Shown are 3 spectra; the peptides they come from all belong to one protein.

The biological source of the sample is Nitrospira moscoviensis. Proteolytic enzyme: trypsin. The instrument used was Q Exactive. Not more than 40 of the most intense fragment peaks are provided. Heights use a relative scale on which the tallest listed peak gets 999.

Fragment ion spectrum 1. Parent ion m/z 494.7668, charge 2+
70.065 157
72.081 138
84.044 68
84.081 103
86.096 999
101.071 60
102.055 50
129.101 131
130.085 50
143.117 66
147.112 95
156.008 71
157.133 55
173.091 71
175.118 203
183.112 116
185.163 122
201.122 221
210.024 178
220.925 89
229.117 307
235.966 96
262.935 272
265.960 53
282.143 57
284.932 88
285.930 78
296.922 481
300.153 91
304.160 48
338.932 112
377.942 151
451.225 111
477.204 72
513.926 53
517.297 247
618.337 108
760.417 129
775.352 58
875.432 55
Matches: {"LDAATPTTAK": 0.99}
Annotation: [(70.065, "Imm-P"), (84.081, "Imm-K-NH3"), (86.096, "Imm-L/I"), (129.101, "y1-H2O"), (130.085, "y1-NH3"), (147.112, "y1"), (173.091, "internal AT"), (201.122, "a2"), (229.117, "b2"), (282.143, "b3-H2O"), (300.153, "b3"), (517.297, "y5"), (618.337, "y6"), (760.417, "y8"), (875.432, "y9")]

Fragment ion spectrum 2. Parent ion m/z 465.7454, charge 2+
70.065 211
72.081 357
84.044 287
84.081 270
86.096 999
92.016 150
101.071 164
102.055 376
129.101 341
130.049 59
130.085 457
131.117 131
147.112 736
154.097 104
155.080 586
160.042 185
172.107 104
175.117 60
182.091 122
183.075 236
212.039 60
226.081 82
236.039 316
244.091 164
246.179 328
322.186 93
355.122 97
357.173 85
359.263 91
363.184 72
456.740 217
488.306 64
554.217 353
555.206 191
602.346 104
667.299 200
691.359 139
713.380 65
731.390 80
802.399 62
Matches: {"QAENELVK": 0.99}
Annotation: [(72.081, "Imm-V"), (84.044, "Imm-E-H2O"), (84.081, "Imm-K-NH3"), (86.096, "Imm-L/I"), (101.071, "a1"), (102.055, "Imm-E"), (129.101, "y1-H2O"), (130.085, "y1-NH3"), (147.112, "y1"), (172.107, "a2"), (182.091, "b2-H2O"), (183.075, "b2-NH3"), (226.081, "internal EN-H2O"), (244.091, "internal EN"), (246.179, "y2"), (357.173, "internal NEL"), (359.263, "y3"), (456.740, "prec-H2O²⁺"), (488.306, "y4"), (554.217, "b5-H2O"), (555.206, "b5-NH3"), (602.346, "y5"), (667.299, "b6-H2O"), (713.380, "y6-H2O"), (731.390, "y6")]

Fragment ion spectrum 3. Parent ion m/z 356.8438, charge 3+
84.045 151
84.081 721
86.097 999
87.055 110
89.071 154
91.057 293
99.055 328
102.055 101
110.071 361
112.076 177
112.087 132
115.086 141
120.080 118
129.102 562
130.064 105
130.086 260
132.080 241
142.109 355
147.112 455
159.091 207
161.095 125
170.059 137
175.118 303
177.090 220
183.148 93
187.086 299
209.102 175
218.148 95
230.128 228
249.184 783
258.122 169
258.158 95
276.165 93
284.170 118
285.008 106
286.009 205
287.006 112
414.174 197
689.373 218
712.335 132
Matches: {"AWVNNEAHK": 0.98}
Annotation: [(84.045, "Imm-E-H2O"), (84.081, "Imm-K-NH3"), (87.055, "Imm-N"), (102.055, "Imm-E"), (110.071, "Imm-H"), (129.102, "y1-H2O"), (130.086, "y1-NH3"), (147.112, "y1"), (159.091, "Imm-W"), (230.128, "a2"), (258.122, "b2"), (284.170, "y2"), (712.335, "y6")]

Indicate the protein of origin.
Putative Acriflavine resistance protein A (NITMOv2_2411, A0A0K2GCZ0).

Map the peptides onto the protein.
LDAATPTTAK (38-47), QAENELVK (162-169), AWVNNEAHK (296-304).

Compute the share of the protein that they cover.
27 of its 392 residues (7%).